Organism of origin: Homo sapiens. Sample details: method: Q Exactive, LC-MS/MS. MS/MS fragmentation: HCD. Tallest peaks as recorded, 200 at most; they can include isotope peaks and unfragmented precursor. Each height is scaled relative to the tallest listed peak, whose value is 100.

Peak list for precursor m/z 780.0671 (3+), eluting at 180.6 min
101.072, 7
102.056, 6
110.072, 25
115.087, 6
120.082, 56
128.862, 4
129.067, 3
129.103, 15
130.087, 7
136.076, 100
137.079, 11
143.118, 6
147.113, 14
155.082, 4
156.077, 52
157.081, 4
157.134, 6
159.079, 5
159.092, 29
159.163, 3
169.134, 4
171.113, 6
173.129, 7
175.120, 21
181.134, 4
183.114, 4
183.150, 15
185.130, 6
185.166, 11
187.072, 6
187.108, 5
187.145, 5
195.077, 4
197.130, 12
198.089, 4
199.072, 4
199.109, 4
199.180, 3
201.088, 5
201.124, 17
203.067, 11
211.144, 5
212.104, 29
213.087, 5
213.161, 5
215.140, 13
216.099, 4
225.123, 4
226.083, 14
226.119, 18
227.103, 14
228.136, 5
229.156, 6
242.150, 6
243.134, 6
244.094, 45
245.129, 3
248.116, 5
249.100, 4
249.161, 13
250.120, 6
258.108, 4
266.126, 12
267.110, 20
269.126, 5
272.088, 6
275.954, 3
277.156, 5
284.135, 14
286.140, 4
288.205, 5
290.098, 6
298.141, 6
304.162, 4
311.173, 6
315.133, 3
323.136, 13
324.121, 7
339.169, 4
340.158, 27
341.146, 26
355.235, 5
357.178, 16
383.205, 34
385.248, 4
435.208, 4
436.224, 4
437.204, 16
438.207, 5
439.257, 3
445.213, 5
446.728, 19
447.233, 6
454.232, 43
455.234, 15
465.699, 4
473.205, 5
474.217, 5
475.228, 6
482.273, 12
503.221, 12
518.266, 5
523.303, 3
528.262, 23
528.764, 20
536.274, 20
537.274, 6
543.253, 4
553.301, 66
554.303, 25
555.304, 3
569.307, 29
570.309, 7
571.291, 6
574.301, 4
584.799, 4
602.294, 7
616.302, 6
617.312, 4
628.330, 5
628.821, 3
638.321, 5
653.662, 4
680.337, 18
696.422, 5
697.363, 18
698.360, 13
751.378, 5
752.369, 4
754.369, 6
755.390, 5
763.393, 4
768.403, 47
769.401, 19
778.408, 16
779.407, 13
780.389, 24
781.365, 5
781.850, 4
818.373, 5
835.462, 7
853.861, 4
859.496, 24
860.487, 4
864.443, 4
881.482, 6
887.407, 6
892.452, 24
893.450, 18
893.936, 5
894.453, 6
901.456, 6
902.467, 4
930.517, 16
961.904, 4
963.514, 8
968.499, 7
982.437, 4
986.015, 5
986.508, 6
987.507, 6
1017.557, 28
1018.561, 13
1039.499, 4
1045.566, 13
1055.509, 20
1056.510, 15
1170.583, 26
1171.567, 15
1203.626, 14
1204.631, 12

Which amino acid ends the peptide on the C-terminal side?
Histidine, written H.

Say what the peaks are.
- 156.077: y1
- 284.135: y2
- 383.205: y3
- 482.273: y4
- 569.307: y5
- 697.363: y6
- 768.403: y7
- 881.482: y8
- 968.499: y9
- 1170.583: y11
- 212.104: b2
- 341.146: b3
- 454.232: b4
- 553.301: b5
- 778.408: b7
- 892.452: b8
- 1055.509: b9
- 266.126: y2-H2O
- 267.110: y2-NH3
- 680.337: y6-NH3
- 751.378: y7-NH3
- 864.443: y8-NH3
- 195.077: b2-NH3
- 323.136: b3-H2O
- 324.121: b3-NH3
- 436.224: b4-H2O
- 437.204: b4-NH3
- 536.274: b5-NH3
- 157.134: int LA-CO
- 169.134: int VP-CO
- 173.129: int IS-CO
- 183.114: int IS-H2O
- 185.130: int LA
- 185.166: int LV-CO
- 187.108: int SV
- 197.130: int VP
- 198.089: int QS-H2O
- 199.109: int PE-CO
- 201.124: int IS
- 203.067: int SD
- 213.161: int LV
- 215.140: int EL-CO
- 216.099: int QS
- 225.123: int EL-H2O
- 226.119: int PQ
- 227.103: int PE
- 228.136: int VQ
- 243.134: int EL
- 249.161: int YI-CO
- 272.088: int SDS-H2O
- 277.156: int YI
- 290.098: int SDS
- 439.257: int PELV
- 101.072: Imm-Q
- 102.056: Imm-E
- 110.072: Imm-H
- 136.076: Imm-Y
- 137.079: Imm-Y iso1
- 157.081: y1 iso1
- 438.207: b4-NH3 iso1
- 455.234: b4 iso1
- 537.274: b5-NH3 iso1
- 554.303: b5 iso1
- 555.304: b5 iso2
- 570.309: y5 iso1
- 698.360: y6 iso1
- 769.401: y7 iso1
- 779.407: b7 iso1
- 893.450: b8 iso1
- 894.453: b8 iso2
- 1056.510: b9 iso1

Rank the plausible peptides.
NPELVPQNYISDSLAQSVVQH, probability 0.99

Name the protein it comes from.
von Willebrand factor A domain-containing protein 8 (VWA8, A3KMH1), residues 72 to 92.